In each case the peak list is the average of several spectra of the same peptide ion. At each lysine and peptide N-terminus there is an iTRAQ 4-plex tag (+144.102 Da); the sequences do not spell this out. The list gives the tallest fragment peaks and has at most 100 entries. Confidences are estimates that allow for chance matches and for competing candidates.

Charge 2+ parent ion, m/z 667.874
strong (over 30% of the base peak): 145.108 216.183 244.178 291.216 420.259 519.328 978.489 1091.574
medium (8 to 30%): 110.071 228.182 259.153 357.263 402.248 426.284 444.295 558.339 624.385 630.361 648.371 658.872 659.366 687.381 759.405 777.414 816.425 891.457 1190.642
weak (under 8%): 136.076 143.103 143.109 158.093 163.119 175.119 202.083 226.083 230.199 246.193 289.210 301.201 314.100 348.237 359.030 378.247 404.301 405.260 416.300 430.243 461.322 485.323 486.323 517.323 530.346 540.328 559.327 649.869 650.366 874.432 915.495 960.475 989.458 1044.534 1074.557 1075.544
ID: VLSNEEVEK [99%]
Modified residues: only the fixed ones
Molecular formula: C52[13C]6H99N13[15N]2O20
Monoisotopic mass: 1333.7333 Da
Explained intensity: 84%
Cleavages seen: 8 of 8
Interpreted peaks: cleaved tag = 145.11, y1 = 291.22, y2 = 420.26, b1 = 244.18, y7 = 978.49, y3 = 519.33, y8 = 1091.57, a1 = 216.18, y4 = 648.37, b6 = 816.43, y2-H2O = 402.25, p-NH3++ = 659.37, b5 = 687.38, y6 = 891.46, y5 = 777.41, b4 = 558.34, b2 = 357.26, b3-H2O = 426.28, p-H2O++ = 658.87, b3 = 444.30, y4-H2O = 630.36, y5-H2O = 759.41, b7 = 915.50, b4-H2O = 540.33, y7-H2O = 960.48, b8 = 1044.53, internal SN = 202.08, y6-NH3 = 874.43, y8-NH3 = 1074.56, a3 = 416.30, a4 = 530.35, y8-NH3 isotope = 1075.54

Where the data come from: Species of origin: Plasmodium falciparum. Frag. method: HCD.